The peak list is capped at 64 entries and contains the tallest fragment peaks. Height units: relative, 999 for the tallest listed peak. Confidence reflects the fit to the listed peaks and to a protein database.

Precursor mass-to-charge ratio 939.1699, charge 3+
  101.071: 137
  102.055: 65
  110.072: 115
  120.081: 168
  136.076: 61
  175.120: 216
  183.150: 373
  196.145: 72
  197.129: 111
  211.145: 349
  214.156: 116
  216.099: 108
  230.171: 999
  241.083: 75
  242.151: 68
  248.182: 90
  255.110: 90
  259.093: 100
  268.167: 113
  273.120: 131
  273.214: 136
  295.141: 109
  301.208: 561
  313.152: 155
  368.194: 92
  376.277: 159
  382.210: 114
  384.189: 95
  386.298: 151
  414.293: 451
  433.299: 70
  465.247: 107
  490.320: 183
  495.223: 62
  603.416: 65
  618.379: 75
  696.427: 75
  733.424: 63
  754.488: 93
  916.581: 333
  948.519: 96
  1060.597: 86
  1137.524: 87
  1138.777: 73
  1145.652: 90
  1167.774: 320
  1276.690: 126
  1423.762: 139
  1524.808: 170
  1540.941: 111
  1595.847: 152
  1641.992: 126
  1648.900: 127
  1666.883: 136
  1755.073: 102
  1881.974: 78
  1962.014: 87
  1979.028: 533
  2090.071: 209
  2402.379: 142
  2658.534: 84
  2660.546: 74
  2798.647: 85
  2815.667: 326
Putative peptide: LPIGNTIQPSQAATFMNDAIEK(tmt)AR (high, 99%)
Modifications: a TMT 6/10/11-plex tag on K22; Elemental formula: C120[13C]4H204N33[15N]O38S; Error: -0.8 ppm; Stretches of unproven order: L1-P2, I3-Q8, S10-Q11, N17-D18, A19-E21, K22-A23
Peak labels: y1 at 175.120 | y3 at 603.416 | y6 at 916.581 | y8 at 1145.652 | y9 at 1276.690 | y10 at 1423.762 | y11 at 1524.808 | y12 at 1595.847 | y13 at 1666.883 | y15 at 1881.974 | y16 at 1979.028 | b2 at 211.145 | y16-NH3 at 1962.014 | y17-NH3 at 2090.071 | a2 at 183.150 | internal GNT-H2O at 255.110 | internal PIG at 268.167 | internal GNT at 273.120 | internal QPS-H2O at 295.141 | internal QPS at 313.152 | internal PIGN at 382.210 | internal PSQA at 384.189 | imm Q at 101.071 | imm E at 102.055 | imm F at 120.081 | whole tag at 230.171

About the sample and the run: Sample from Homo sapiens. Enzyme used for proteolysis: trypsin. Spectra from Q Exactive HF-X. Where isotope peaks gave a fragment's charge, it was converted to its singly charged m/z.